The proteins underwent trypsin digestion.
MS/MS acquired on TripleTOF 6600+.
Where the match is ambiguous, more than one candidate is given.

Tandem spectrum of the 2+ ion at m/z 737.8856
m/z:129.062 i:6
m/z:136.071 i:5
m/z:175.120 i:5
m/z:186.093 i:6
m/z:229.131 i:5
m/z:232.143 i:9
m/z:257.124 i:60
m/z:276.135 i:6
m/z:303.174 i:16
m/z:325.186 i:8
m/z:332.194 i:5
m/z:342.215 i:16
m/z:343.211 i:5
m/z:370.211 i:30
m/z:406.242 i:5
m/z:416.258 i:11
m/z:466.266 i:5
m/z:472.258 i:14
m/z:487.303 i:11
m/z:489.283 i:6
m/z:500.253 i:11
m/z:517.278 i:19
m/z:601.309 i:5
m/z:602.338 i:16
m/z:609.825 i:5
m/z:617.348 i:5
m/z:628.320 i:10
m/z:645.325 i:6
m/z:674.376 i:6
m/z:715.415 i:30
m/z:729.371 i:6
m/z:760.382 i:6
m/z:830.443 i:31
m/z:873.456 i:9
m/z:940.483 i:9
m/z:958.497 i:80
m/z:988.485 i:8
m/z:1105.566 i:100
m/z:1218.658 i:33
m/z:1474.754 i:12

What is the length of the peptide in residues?
Residue count: 14.

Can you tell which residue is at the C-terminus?
Arginine (R).

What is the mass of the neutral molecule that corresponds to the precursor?
The neutral mass is 1473.757 Da, from (m/z − 1.00728) × 2.

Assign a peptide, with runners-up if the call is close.
AGQLFQDLDALAGR, confident

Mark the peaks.
1105.566  y10
958.497  y9
257.124  b3
1218.658  y11
830.443  y8
370.211  b4
715.415  y7
517.278  b5
303.174  y3
342.215  a4
602.338  y6
416.258  y4
487.303  y5
500.253  b5-NH3
628.320  b6-NH3
232.143  y2
873.456  b8
940.483  y9-H2O
988.485  b9
276.135  FQ internal
489.283  a5
645.325  b6
729.371  p-NH3^2
175.120  y1
229.131  a3
601.309  y11-NH3^2
609.825  y11^2
617.348  a6

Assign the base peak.
The signal at m/z 1105.566 is annotated y10: the last 10 residues (FQDLDALAGR), charge 1+.

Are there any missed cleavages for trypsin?
No site was missed.

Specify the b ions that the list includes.
b3, b4, b5, b6, b8 and b9.